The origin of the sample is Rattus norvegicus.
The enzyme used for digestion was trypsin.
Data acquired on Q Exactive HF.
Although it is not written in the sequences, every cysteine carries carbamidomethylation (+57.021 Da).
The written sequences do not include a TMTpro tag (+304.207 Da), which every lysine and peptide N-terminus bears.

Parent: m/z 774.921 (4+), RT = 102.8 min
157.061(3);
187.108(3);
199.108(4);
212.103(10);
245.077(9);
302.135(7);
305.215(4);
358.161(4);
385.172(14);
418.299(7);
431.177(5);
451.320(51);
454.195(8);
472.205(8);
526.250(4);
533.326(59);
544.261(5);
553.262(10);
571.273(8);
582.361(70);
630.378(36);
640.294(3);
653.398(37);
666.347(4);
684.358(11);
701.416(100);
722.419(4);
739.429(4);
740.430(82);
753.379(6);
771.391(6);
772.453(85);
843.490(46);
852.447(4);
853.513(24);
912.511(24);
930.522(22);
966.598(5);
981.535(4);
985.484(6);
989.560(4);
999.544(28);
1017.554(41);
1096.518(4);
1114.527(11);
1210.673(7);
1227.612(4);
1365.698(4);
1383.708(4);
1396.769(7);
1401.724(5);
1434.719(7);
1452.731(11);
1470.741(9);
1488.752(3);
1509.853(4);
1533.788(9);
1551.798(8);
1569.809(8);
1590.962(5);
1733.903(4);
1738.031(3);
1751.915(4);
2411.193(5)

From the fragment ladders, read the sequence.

Precursor neutral mass is 3095.655 Da (m/z 774.921, charge state 4+).

Stepping through the y ions from the C-terminus, beginning from water plus a proton (19.018):
y1 451.320: +432.302 = K(+304.21)
y2 582.361: +131.041 = M
y3 653.398: +71.037 = A
y4 740.430: +87.032 = S
y5 853.513: +113.083 = L/I
y6 966.598: +113.085 = L/I
y8 1210.673: +244.075 = possibly D + E, or M(+15.99) + P
y? 1396.769: +186.096 = possibly W, or S + V
y? 1509.853: +113.084 = L/I
MH+ exceeds the last y ion by 1586.81, corresponding to a gap that this step does not resolve

The b ions, taken from the N-terminus, build up from a proton (1.007):
b1 418.299: +417.292 = L/I with the terminal +304.21
b2 533.326: +115.027 = D
b3 630.378: +97.052 = P
b4 701.416: +71.038 = A
b5 772.453: +71.037 = A
b6 843.490: +71.037 = A
b7 930.522: +87.032 = S
b8 1017.554: +87.032 = S
b? 1401.724: +384.170 = a gap that this step does not resolve
b? 1488.752: +87.028 = S

b 1488.752 plus y 1509.853 differs from the neutral mass plus two protons by 99.06 = V

So far the sequence reads LDPAAASS[384.170]SVL[186.096][244.075]LLSAMK, with masses in place of the unread parts. Read L as L or I.

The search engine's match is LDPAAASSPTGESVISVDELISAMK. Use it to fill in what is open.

Gap 384.170 -> PTGE (384.164)
Gap 186.096 -> SV (186.100)
Gap 244.075 -> DE (244.070)
Total: 3095.656 Da calculated, 3095.655 Da from the precursor.

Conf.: 99%
Marked peaks: 701.416 b4, 772.453 b5, 740.430 y4, 582.361 y2, 533.326 b2, 451.320 y1, 843.490 b6, 1017.554 b8, 653.398 y3, 630.378 b3, 999.544 b8-H2O, 853.513 y5, 912.511 b7-H2O, 930.522 b7, 385.172 int(PTGE), 245.077 int(DE), 1470.741 b13-H2O, 571.273 int(PTGESV), 1569.809 b14-H2O, 472.205 int(PTGES), 1396.769 y10, 418.299 b1, 1210.673 y8, 302.135 int(SVD), 1401.724 b12, 966.598 y6, 431.177 int(SVDE), 722.419 y4-H2O, 199.108 int(PT), 1383.708 b12-H2O, 358.161 int(DEL), 305.215 intact tag, 989.560 a8, 1509.853 y11, 187.108 int(SV), 1488.752 b13